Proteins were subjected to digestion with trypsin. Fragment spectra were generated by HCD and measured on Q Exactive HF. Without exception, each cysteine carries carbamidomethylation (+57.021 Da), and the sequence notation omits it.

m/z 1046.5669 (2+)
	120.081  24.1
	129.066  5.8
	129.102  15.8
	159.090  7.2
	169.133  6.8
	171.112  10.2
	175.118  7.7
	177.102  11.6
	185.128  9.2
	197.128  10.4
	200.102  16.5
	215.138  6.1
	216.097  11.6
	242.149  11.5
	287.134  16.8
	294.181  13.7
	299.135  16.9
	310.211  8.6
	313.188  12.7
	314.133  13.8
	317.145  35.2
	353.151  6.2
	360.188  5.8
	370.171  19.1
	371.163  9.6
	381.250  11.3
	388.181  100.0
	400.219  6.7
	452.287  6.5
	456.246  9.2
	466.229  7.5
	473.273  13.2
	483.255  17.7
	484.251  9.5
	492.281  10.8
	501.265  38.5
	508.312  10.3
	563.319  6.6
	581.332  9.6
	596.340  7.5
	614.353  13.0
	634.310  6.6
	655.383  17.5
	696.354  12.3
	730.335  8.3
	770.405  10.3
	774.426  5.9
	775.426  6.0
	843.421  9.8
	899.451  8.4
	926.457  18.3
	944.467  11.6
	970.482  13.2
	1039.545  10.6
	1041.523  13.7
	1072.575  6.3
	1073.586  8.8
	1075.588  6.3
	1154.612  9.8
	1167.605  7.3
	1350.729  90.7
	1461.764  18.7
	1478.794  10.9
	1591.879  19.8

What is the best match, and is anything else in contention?
TSQAILQPVLAAEDFTIFK (prob. 0.99)

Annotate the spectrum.
mz,ion
388.181,b4
1350.729,y12
501.265,b5
317.145,b3
120.081,imm(F)
1591.879,y14
370.171,b4-H2O
1461.764,y13-NH3
483.255,b5-H2O
655.383,y5
299.135,b3-H2O
287.134,int SQA
200.102,int QA
129.102,y1-H2O
294.181,y2
1041.523,y9
970.482,y8
473.273,a5
614.353,b6
313.188,int QAI
216.097,int SQ
242.149,int LQ
381.250,int PVLA
1478.794,y13
197.128,int PV
770.405,y6
508.312,y4
1154.612,y10
581.332,int PVLAAE
185.128,int AI
310.211,int PVL
899.451,y7
596.340,b6-H2O
169.133,int PV-CO
400.219,int SQAI
452.287,int ILQP
215.138,int TI
360.188,a4

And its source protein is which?
Cilia- and flagella-associated protein 36 (Cfap36, Q8C6E0), residues 92 to 110.

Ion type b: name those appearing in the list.
b3, b4, b5 and b6.

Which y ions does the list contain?
y2, y4, y5, y6, y7, y8, y9, y10, y12, y13 and y14.

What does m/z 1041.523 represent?
The peak at m/z 1041.523 is the ion y9, which here means the last 9 residues (AAEDFTIFK), charge 1+.